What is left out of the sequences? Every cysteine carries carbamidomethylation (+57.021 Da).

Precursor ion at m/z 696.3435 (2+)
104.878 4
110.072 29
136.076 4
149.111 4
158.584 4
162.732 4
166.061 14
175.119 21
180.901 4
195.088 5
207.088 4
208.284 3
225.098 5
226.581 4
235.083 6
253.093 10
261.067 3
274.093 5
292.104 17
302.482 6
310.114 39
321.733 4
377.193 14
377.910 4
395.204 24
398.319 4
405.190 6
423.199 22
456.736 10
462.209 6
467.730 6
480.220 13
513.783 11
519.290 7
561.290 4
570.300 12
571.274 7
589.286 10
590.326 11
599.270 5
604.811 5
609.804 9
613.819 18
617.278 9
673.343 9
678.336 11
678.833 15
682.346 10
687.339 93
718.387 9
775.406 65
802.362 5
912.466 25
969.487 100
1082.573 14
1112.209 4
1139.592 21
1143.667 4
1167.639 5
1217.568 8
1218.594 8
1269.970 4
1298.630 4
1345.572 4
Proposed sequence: [Formyl]-HSGIGHGQASSAVR (confidence 90%)
Modified residues: formylation on the N-terminus; Calculated mass: 1390.6702 Da; Precursor mass error: +1.6 ppm; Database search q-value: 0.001; Protein's organism: Homo sapiens; Order not fixed by the main ion series: S10-V13
Peak assignments: 175.119 y1; 519.290 y5; 590.326 y6; 718.387 y7; 775.406 y8; 912.466 y9; 456.736 y9++; 969.487 y10; 1082.573 y11; 1139.592 y12; 570.300 y12++; 613.819 y13++; 166.061 b1; 253.093 b2; 310.114 b3; 423.199 b4; 480.220 b5; 617.278 b6; 802.362 b8; 1217.568 b13; 561.290 y12-H2O++; 604.811 y13-H2O++; 235.083 b2-H2O; 292.104 b3-H2O; 405.190 b4-H2O; 462.209 b5-H2O; 599.270 b6-H2O; 225.098 a2; 395.204 a4; 589.286 a6; 687.339 precursor-H2O++; 195.088 internal-GH; 110.072 immonium H

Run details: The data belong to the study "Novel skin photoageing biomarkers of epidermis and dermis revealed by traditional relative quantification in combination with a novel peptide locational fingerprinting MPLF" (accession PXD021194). Taxon: Homo sapiens. Recorded for this sample: material: skin epidermis. Proteins were subjected to digestion with trypsin. Fragment spectra were generated by HCD and measured on Q Exactive.